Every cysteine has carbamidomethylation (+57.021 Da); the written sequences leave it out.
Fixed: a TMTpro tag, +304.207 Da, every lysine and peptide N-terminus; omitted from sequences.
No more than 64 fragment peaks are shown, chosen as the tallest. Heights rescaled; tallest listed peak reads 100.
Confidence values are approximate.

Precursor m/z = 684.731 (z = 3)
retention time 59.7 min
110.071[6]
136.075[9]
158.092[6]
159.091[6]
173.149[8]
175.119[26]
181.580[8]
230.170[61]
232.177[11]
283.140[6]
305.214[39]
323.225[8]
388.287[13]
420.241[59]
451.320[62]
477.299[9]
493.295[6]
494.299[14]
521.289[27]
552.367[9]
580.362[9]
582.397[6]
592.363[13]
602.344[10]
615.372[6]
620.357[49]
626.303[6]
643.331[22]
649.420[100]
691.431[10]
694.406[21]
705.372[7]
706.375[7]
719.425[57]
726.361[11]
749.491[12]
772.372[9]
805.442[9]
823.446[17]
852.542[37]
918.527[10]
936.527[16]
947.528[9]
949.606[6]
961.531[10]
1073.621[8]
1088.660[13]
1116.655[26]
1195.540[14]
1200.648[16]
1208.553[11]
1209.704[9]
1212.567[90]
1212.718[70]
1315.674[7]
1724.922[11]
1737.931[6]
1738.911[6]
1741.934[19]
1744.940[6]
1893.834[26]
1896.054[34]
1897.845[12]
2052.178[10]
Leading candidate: KDTYLENEK, almost certain
Molecular formula: C73[13C]21H153N15[15N]6O28 | Intensity explained: 31% | Backbone bonds with an ion: 8 of 8 | Protein: Dolichyl-diphosphooligosaccharide--protein glycosyltransferase subunit 1 (Rpn1, Q91YQ5) | Measured neutral mass: 2051.171 Da
Identified fragments:
136.075,Y immonium
305.214,whole tag
451.320,y1
477.299,b3^2
580.362,y2
615.372,b5^2
694.406,y3
805.442,y4-H2O
823.446,y4
852.542,b2
918.527,y5-H2O
936.527,y5
1088.660,a4
1116.655,b4
1200.648,y7
1212.718,b5-NH3
1315.674,y8
2052.178,precursor

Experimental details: The sample was obtained from Mus musculus. Recorded for this sample: material: chondrocytes; extract: total protein (unenriched); fraction: 05. The protein sample was treated with trypsin for digestion. Which instrument? Orbitrap Fusion Lumos.